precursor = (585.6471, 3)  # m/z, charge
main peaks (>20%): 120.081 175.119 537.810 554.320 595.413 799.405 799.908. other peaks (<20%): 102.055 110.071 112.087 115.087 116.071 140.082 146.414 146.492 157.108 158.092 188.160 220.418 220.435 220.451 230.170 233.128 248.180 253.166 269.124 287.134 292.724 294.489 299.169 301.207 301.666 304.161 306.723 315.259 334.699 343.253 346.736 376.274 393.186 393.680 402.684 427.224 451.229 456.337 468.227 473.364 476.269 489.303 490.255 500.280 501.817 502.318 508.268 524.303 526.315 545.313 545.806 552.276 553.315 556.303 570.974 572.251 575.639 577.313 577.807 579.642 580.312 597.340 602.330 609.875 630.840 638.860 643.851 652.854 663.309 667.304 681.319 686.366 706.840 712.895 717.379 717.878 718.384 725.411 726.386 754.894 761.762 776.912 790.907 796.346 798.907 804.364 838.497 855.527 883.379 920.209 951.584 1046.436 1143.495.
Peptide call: [TMT6plex]-ILRPYSDETFER [near certain]
Modifications: a TMT 6/10/11-plex tag on the N-terminus
Molecular formula: C76[13C]4H124N19[15N]O24
Calculated mass: 1753.9202 Da
Precursor mass error: -0.4 ppm
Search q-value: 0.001
From protein: Response regulator (DQK91_04695, A0A6P1ZK40)
Position in protein: 119-130
Neutral mass: 1753.919 Da
Termini: one end was not made by the enzyme
Order not fixed by the main ion series: none
Interpreted peaks: y1 = 175.119; b7^2 = 537.810; F immonium = 120.081; b3-17 = 595.413; y5 = 681.319; b3^2 = 306.723; b9^2 = 652.854; b11^2 = 790.907; whole tag = 230.170; b10^2 = 726.386; b8^2 = 602.330; b1 = 343.253; R-17 immonium = 112.087; y1-17 = 158.092; y4 = 552.276; y7 = 883.379; b4-17^2 = 346.736; b2 = 456.337; y9 = 1143.495; b9-18^2 = 643.851; E immonium = 102.055; y6 = 796.346; prec-18^3 = 579.642; y3 = 451.229; y2-17 = 287.134; y11^2 = 706.840; y9^2 = 572.251; a1 = 315.259; y1-18 = 157.108; y8 = 1046.436; b10-17^2 isotope = 718.384; b5-17 = 855.527; b10-17^2 = 717.878; y5-18 = 663.309; b10-18^2 = 717.379; y2 = 304.161

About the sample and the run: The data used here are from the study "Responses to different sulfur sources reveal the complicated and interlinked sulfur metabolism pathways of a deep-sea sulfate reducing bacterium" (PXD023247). Organism(s): Oceanidesulfovibrio marinus. Conditions of this sample: run type: fraction series; strain: CS1; material: cells. Enzyme used for proteolysis: trypsin. Mass spectrometer: Q Exactive Plus. Fragmentation method: HCD.